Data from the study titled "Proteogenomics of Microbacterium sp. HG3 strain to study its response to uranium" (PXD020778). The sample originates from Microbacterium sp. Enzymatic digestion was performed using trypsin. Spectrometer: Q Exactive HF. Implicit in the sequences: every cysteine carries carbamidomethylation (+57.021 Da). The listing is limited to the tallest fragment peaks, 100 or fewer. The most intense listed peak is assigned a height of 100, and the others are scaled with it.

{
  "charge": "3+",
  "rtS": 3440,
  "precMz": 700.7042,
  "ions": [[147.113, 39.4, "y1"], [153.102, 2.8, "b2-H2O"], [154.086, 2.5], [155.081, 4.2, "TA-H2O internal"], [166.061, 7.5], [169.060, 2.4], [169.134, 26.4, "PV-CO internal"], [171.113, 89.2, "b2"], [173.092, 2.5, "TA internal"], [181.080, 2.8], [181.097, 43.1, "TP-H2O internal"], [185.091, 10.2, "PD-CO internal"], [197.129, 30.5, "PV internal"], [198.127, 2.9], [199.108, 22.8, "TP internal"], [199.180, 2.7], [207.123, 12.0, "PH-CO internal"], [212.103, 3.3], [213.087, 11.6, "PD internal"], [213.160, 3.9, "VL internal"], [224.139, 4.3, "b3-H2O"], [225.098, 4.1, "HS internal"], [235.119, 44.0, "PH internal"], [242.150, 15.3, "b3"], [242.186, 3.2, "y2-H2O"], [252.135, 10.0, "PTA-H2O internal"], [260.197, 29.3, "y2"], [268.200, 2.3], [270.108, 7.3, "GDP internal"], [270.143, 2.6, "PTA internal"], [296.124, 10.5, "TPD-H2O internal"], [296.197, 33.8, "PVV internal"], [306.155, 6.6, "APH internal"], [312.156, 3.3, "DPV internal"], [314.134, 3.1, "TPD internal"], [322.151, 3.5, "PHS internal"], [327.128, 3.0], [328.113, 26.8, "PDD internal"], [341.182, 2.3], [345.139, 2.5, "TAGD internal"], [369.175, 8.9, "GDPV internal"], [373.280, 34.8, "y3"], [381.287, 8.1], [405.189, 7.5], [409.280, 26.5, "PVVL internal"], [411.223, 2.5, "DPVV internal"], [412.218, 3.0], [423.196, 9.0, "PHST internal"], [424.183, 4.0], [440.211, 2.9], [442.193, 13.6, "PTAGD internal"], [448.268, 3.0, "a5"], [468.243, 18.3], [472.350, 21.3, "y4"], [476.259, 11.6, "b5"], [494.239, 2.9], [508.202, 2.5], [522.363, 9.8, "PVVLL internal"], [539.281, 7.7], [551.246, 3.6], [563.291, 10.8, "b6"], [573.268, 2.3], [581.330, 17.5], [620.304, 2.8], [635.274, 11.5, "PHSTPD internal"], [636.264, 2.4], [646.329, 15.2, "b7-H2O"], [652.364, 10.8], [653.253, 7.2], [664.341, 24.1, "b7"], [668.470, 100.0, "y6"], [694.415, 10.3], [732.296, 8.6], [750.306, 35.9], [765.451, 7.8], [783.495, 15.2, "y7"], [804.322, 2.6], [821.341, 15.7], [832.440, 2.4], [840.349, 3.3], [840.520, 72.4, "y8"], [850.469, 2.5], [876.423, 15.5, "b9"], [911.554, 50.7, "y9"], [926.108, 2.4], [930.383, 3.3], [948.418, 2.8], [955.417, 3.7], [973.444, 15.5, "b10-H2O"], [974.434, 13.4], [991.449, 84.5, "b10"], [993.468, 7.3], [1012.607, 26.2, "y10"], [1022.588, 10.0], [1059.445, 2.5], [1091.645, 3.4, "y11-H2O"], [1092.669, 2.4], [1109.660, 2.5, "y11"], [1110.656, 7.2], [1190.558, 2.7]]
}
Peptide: GLAPHSTPDDPTAGDPVVLLK (confidence 99%)
Modifications: none | Formula: C93H150N24O31 | Monoisotopic mass: 2099.0899 Da | Error: +0.4 ppm | Matched intensity: 80% | Bond coverage: 16 of 20